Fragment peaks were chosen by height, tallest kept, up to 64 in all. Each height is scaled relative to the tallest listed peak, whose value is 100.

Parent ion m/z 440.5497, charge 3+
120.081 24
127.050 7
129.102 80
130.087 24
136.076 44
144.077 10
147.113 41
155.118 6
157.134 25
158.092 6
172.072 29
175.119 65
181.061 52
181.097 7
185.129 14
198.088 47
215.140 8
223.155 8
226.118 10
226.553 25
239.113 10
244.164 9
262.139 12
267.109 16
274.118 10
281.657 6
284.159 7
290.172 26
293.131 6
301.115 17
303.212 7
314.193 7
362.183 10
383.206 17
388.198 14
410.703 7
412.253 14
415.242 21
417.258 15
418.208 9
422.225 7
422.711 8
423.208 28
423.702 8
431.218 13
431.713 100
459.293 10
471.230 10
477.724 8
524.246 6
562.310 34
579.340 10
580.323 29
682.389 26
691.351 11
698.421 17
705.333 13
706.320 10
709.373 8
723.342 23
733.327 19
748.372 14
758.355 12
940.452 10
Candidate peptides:
#1 HELGSSEYNKR (confidence 0.99)
PTMs: none
Elemental formula: C55H86N18O20
Error: +0.5 ppm
Cleavages seen: 8 of 10
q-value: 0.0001
Source protein: Galactokinase (Ferpe_0844, H9UBR7)
Protein positions: 194-204
Peak assignments:
120.081 24 <unassigned>
127.050 7 <unassigned>
129.102 80 <unassigned>
130.087 24 <unassigned>
136.076 44 <immonium Y>
144.077 10 <unassigned>
147.113 41 <unassigned>
155.118 6 <unassigned>
157.134 25 <unassigned>
158.092 6 <y1-NH3>
172.072 29 <unassigned>
175.119 65 <y1>
181.061 52 <unassigned>
181.097 7 <unassigned>
185.129 14 <unassigned>
198.088 47 <unassigned>
215.140 8 <unassigned>
223.155 8 <unassigned>
226.118 10 <unassigned>
226.553 25 <unassigned>
239.113 10 <a2>
244.164 9 <unassigned>
262.139 12 <unassigned>
267.109 16 <b2>
274.118 10 <unassigned>
281.657 6 <unassigned>
284.159 7 <unassigned>
290.172 26 <unassigned>
293.131 6 <unassigned>
301.115 17 <unassigned>
303.212 7 <y2>
314.193 7 <unassigned>
362.183 10 <b3-H2O>
383.206 17 <unassigned>
388.198 14 <unassigned>
410.703 7 <unassigned>
412.253 14 <unassigned>
415.242 21 <unassigned>
417.258 15 <y3>
418.208 9 <unassigned>
422.225 7 <unassigned>
422.711 8 <unassigned>
423.208 28 <unassigned>
423.702 8 <unassigned>
431.218 13 <unassigned>
431.713 100 <unassigned>
459.293 10 <unassigned>
471.230 10 <unassigned>
477.724 8 <unassigned>
524.246 6 <b5>
562.310 34 <y4-H2O>
579.340 10 <unassigned>
580.323 29 <y4>
682.389 26 <unassigned>
691.351 11 <y5-H2O>
698.421 17 <unassigned>
705.333 13 <unassigned>
706.320 10 <unassigned>
709.373 8 <y5>
723.342 23 <unassigned>
733.327 19 <unassigned>
748.372 14 <unassigned>
758.355 12 <unassigned>
940.452 10 <y8>

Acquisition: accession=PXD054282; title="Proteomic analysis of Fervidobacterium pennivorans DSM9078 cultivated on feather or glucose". Sample from Fervidobacterium pennivorans DSM 9078. Sample details: strain: DSM 9078; genome: CP003260. Peptides were generated by digestion with trypsin. Spectrometer: Orbitrap Exploris 480.